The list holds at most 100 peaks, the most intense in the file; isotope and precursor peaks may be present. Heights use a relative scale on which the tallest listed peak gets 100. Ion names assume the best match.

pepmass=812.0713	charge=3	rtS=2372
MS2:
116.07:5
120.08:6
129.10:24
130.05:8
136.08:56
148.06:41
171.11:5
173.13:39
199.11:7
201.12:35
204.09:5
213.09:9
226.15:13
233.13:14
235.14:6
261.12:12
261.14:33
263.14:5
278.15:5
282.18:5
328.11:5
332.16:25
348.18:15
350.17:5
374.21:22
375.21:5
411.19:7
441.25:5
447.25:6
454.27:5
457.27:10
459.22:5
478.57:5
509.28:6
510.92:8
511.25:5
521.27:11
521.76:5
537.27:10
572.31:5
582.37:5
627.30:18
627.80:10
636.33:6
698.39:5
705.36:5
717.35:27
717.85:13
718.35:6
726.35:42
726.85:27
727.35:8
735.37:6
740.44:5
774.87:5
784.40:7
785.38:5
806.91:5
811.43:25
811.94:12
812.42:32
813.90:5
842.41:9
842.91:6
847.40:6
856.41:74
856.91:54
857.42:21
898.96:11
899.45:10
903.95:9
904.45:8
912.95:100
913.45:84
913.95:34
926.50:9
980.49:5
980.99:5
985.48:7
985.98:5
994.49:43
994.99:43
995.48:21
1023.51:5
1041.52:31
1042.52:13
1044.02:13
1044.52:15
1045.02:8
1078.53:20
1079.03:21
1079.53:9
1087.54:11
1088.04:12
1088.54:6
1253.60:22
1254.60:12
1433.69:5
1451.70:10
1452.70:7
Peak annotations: y1-H2O+ (130.05); imm. Y (136.08); y1+ (148.06); int(PT-CO) (171.11); int(SL-CO) (173.13); int(PT) (199.11); int(SL) (201.12); int(DP) (213.09); b2+ (226.15); int(PY-CO) (233.13); int(YV-CO) (235.14); int(PY) (261.12); y2+ (261.14); int(YV) (263.14); int(DPD) (328.11); int(YVS-H2O) (332.16); y3+ (348.18); int(YVS) (350.17); int(PYL) (374.21); int(PYL) 13C (375.21); int(PDPT) (411.19); y4+ (447.25); b4+ (454.27); b10++ (521.27); b10++ 13C (521.76); int(PYLY) (537.27); int(PTPYL) (572.31); b5+ (582.37); b12++ (627.30); b12++ 13C (627.80); int(PYLYV) (636.33); b14-H2O++ (717.35); b14-H2O++ 13C (717.85); b14-H2O++ 13C2 (718.35); b14++ (726.35); b14++ 13C (726.85); b14++ 13C2 (727.35); int(PTPYLY) (735.37); b7+ (740.44); b15++ (774.87); b16-H2O++ (847.40); b16++ (856.41); b16++ 13C (856.91); b16++ 13C2 (857.42); b17-H2O++ (903.95); b17-H2O++ 13C (904.45); b17++ (912.95); b17++ 13C (913.45); b17++ 13C2 (913.95); b9+ (926.50); b18-H2O++ (985.48); b18-H2O++ 13C (985.98); b18++ (994.49); b18++ 13C (994.99); b18++ 13C2 (995.48); b10-H2O+ (1023.51); b10+ (1041.52); b10+ 13C (1042.52); b19++ (1044.02); b19++ 13C (1044.52); b19++ 13C2 (1045.02); b20-H2O++ (1078.53); b20-H2O++ 13C (1079.03); b20-H2O++ 13C2 (1079.53); b20++ (1087.54); b20++ 13C (1088.04); b20++ 13C2 (1088.54); b12+ (1253.60); b12+ 13C (1254.60); b14-H2O+ (1433.69); b14+ (1451.70); b14+ 13C (1452.70)
ID: PKVEKSAGEDPDPTPYLYVSLE, probability 0.99
Mods: none; Calculated monoisotopic mass: 2433.1951 Da; Error: -1.3 ppm; Matched intensity: 85%; Bond coverage: 15 of 21; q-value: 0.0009; Source protein: Myosin heavy chain, muscle-like isoform X2 (LOC103524328, A0A3Q0JLG5); Observed mass: 2433.192 Da; Residues whose order the peaks leave open: P1-K2, V3-E4, S6-A7, G8-E9, P11-D12, P13-T14

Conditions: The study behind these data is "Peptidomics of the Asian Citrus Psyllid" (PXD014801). Sample species: Diaphorina citri. These peptides were analyzed without prior protease digestion. Data were collected on Orbitrap Fusion Lumos.